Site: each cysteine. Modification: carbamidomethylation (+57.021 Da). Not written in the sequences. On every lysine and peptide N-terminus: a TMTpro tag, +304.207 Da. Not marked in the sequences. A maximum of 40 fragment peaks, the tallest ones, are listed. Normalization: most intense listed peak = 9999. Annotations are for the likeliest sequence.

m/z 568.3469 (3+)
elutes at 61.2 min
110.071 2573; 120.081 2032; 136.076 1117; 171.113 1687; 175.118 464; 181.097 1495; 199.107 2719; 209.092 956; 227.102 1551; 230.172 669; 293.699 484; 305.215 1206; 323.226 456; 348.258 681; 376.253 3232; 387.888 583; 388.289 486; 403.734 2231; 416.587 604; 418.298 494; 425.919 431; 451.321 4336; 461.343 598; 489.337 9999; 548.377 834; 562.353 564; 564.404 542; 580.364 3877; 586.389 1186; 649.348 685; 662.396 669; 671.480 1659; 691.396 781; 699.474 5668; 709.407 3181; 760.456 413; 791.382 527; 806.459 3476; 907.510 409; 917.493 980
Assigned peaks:
- 451.321: y(1) +K
- 580.364: y(2) +E
- 709.407: y(3) +E
- 806.459: y(4) +P
- 403.734: y(4)²⁺
- 907.510: y(5) +T
- 376.253: b(1) +A
- 489.337: b(2) +L
- 586.389: b(3) +P
- 699.474: b(4) +L
- 562.353: y(2)-H2O
- 691.396: y(3)-H2O
- 348.258: a(1)
- 461.343: a(2)
- 671.480: a(4)
- 171.113: internal PT-CO
- 181.097: internal PT-H2O
- 199.107: internal PT
- 209.092: internal PE-H2O
- 227.102: internal PE
- 305.215: tag ion
Peptide: ALPLPTPEEK
Confidence: 0.99
PTMs: only the fixed ones
Formula: C66[13C]14H133N13[15N]4O22
Mass error: +1.6 ppm
Bonds covered: 9 of 9
Source protein: Actin remodeling regulator NHS (NHS, Q6T4R5)
Residues: 342-351
Organism: Homo sapiens

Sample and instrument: Biological source: Homo sapiens. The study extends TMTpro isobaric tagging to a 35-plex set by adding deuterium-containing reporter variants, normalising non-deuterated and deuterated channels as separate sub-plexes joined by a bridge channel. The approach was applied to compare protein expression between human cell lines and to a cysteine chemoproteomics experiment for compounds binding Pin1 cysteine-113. Experimental condition: material: cells. Proteolytic enzyme: trypsin. Fragmentation = HCD.